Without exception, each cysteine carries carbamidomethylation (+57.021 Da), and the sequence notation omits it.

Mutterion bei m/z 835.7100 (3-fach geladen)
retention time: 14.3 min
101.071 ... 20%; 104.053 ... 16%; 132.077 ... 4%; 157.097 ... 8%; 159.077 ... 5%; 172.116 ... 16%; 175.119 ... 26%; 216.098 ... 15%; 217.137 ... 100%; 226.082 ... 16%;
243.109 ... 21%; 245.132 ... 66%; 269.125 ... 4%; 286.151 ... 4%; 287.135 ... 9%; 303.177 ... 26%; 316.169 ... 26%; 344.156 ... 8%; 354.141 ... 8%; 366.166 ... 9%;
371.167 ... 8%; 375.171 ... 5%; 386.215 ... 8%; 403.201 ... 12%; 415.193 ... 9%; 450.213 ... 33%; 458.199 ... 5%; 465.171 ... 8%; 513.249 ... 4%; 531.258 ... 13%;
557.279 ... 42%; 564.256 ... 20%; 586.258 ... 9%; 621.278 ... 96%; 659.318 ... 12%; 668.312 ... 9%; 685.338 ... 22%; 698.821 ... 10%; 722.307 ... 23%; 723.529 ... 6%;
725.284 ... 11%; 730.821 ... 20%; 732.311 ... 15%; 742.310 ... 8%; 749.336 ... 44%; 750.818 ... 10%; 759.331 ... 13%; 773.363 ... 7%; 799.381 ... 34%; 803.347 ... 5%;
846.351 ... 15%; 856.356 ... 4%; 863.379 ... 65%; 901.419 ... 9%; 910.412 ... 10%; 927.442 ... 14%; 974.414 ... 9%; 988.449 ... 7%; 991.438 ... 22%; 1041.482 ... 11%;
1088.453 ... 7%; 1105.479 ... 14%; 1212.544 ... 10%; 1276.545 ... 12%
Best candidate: MLASQQNQSGPSGNNQNQGNM[Oxidation]QR, 90%
Modifications: oxidation on M21
Chemical formula: C95H157N37O39S2
Calculated monoisotopic mass: 2504.0881 Da
Error: +8.0 ppm
Share of listed intensity explained: 88%
From protein: TAR DNA-binding protein 43 (TARDBP, Q13148)
Location: 339-361
Residues whose order the peaks leave open: M1-L2, P11-S12, G13-N14
Peak annotations:
- 101.071: imm. Q
- 104.053: imm. M
- 159.077: int. AS
- 175.119: y1
- 216.098: int. SQ
- 217.137: a2
- 243.109: int. QN
- 245.132: b2
- 269.125: int. ASQ-H2O
- 286.151: y2-NH3
- 287.135: int. ASQ
- 303.177: y2
- 316.169: b3
- 344.156: int. SQQ
- 371.167: int. QQN
- 375.171: y6++
- 386.215: y3-CH4SO
- 403.201: b4
- 415.193: int. ASQQ
- 450.213: y3
- 458.199: int. SQQN
- 513.249: b5-H2O
- 531.258: b5
- 557.279: y5-CH4SO
- 564.256: y4
- 621.278: y5
- 659.318: b6
- 685.338: y6-CH4SO
- 698.821: y13-CH4SO++
- 722.307: y13-NH3++
- 730.821: y13++
- 732.311: y6-NH3
- 749.336: y6
- 750.818: y14-NH3++
- 759.331: y14++
- 773.363: b7
- 799.381: y7-CH4SO
- 846.351: y7-NH3
- 863.379: y7
- 901.419: b8
- 927.442: y8-CH4SO
- 974.414: y8-NH3
- 988.449: b9
- 991.438: y8
- 1041.482: y9-CH4SO
- 1088.453: y9-NH3
- 1105.479: y9
- 1212.544: y11-CH4SO
- 1276.545: y11

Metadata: Sample from Homo sapiens. Experimental condition: strain: HEK293; material: cells; method: SILAC labelling; fraction: 14. Precursors were fragmented using HCD.